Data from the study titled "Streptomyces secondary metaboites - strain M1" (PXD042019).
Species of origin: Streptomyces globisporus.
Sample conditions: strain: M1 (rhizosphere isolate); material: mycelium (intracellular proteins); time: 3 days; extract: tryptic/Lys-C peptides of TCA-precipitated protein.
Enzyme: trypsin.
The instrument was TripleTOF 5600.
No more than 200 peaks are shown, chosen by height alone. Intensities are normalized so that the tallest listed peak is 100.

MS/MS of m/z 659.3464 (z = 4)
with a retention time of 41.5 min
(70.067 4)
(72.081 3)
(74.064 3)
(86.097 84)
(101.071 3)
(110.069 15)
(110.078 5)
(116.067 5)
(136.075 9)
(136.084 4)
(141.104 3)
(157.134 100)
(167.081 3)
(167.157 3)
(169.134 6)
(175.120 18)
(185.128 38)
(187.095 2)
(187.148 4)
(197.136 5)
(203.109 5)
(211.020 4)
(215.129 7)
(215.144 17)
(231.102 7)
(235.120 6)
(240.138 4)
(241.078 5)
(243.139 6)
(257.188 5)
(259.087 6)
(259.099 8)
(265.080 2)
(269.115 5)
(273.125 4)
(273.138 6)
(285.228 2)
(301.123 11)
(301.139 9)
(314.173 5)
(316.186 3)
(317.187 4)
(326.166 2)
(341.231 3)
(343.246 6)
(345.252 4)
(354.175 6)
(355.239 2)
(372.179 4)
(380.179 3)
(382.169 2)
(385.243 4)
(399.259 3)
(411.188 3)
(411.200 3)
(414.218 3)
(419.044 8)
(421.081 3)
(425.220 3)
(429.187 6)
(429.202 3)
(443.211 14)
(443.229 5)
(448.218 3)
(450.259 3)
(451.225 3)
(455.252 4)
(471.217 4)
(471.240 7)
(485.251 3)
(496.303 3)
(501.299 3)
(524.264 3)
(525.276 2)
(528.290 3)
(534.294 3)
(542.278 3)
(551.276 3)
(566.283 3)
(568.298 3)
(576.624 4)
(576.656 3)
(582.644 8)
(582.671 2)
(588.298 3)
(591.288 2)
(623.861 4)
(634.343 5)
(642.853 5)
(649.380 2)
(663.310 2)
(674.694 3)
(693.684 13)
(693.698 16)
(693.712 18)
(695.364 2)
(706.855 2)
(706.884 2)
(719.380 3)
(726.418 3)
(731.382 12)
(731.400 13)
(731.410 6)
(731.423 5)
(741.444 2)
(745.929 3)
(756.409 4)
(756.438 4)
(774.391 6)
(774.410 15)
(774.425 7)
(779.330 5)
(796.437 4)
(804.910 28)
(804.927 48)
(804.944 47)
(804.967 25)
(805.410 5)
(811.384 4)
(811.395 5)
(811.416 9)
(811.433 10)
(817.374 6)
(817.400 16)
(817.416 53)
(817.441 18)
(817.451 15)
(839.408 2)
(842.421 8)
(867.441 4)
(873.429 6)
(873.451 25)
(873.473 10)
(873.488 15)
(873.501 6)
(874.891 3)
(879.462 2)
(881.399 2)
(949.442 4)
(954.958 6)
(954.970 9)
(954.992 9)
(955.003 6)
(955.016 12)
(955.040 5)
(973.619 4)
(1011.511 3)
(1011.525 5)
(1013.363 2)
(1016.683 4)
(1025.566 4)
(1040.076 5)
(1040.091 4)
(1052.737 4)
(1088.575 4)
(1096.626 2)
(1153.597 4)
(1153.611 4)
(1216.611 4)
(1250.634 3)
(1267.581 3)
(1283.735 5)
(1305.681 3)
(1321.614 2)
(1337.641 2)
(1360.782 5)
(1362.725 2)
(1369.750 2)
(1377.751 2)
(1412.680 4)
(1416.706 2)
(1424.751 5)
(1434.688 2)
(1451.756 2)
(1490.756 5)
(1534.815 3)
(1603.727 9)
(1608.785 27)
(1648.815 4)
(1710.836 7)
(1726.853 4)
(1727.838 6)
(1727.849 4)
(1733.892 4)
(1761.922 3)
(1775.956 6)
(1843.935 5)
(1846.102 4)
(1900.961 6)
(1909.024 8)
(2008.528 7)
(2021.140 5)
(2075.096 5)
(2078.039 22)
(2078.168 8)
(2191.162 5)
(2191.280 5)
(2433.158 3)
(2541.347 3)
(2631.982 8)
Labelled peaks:
immonium P: 70.07
immonium V: 72.08
immonium L/I: 86.10
immonium Q: 101.07
immonium H: 110.07
immonium Y: 136.08
a2: 157.13
y1: 175.12
b2: 185.13
int. HP: 235.12
b3: 314.17
int. IEE: 372.18
b4: 443.21
y4-18: 471.24
y8-17^2: 485.25
y9-18^2: 528.29
y15^3: 582.64
y5: 588.30
y17^3: 674.69
y18^3: 693.70
y12^2: 706.86
y19^3: 731.38
y13^2: 756.41
y20^3: 774.41
y14^2: 804.93
y21^3: 817.42
y15^2: 873.45
y16^2: 954.99
y17^2: 1011.53
y10-17: 1153.60
y21-18^2: 1216.61
b15: 1648.82
b17-17: 1900.96
Peptide: AIEEIGLYHPVQNPSRIEVNAER (prob. 90%)
Modified residues: none | Molecular formula: C115H184N34O37 | Calculated mass: 2633.3562 Da | Precursor mass error: +0.1 ppm | Bonds covered: 13 of 22 | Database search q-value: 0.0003 | Protein match: Small ribosomal subunit protein bS16 (rpsP, A0ABN8USF4) | Position in protein: 33-55 | Protein's organism: Streptomyces globisporus | Measured neutral mass: 2633.356 Da